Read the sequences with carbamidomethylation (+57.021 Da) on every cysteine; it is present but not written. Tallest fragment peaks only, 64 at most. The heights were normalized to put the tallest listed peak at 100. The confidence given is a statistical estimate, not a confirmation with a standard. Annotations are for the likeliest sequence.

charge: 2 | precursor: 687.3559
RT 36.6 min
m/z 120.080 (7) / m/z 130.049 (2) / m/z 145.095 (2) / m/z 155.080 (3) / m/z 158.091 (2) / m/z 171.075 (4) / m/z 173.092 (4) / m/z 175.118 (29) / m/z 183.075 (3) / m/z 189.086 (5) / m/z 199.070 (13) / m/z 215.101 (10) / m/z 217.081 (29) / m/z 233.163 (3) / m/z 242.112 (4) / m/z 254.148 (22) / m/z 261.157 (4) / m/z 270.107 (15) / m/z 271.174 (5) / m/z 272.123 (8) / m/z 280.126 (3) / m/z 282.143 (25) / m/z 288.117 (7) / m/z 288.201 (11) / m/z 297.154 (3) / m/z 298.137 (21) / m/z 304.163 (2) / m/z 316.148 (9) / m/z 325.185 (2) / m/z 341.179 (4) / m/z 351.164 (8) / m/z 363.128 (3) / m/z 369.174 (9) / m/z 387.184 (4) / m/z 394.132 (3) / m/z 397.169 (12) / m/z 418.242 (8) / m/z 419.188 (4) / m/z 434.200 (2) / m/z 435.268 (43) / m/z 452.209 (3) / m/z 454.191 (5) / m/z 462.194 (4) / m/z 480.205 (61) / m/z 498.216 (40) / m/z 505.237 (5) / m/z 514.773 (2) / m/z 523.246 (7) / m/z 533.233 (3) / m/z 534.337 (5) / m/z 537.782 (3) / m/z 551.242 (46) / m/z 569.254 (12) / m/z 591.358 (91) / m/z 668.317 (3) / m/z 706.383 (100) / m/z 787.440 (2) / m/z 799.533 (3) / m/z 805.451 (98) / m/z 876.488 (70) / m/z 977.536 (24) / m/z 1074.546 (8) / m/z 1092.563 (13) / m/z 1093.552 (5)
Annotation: 175.12: y1 | 288.20: y2 | 435.27: y3 | 534.34: y4 | 591.36: y5 | 706.38: y6 | 805.45: y7 | 876.49: y8 | 977.54: y9 | 1092.56: y10 | 183.08: b2 | 282.14: b3 | 397.17: b4 | 498.22: b5 | 569.25: b6 | 668.32: b7 | 158.09: y1-17 | 271.17: y2-17 | 418.24: y3-17 | 787.44: y7-18 | 1074.55: y10-18 | 537.78: y10-18^2 | 480.21: b5-18 | 551.24: b6-18 | 155.08: a2 | 254.15: a3 | 369.17: a4 | 145.10: internal TA-28 | 173.09: internal TA | 189.09: internal DT-28 | 199.07: internal DT-18 | 215.10: internal VD | 217.08: internal DT | 233.16: internal FI-28 | 261.16: internal FI | 270.11: internal DTA-18 | 272.12: internal VDG | 288.12: internal DTA | 298.14: internal VDT-18 | 304.16: internal GVF | 316.15: internal VDT | 387.18: internal AVDT | 419.19: internal DGVF | 120.08: imm(F)
ID: [Gln->pyro-Glu]-QAVDTAVDGVFIR
Reliability: 99%
Molecular formula: C61H96N16O20
Precursor mass error: -1.0 ppm
Intensity explained: 92%
Cleavages seen: 11 of 12
Order not shown by the fragments: Q1-A2

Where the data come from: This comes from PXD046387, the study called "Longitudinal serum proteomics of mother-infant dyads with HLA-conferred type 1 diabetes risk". The sample analysed here came from Homo sapiens. Sample details: material: cord blood serum; clinical group: HLA-conferred type 1 diabetes risk; time: birth. The sample was digested using trypsin. Precursors were fragmented using HCD; instrument: Q Exactive HF.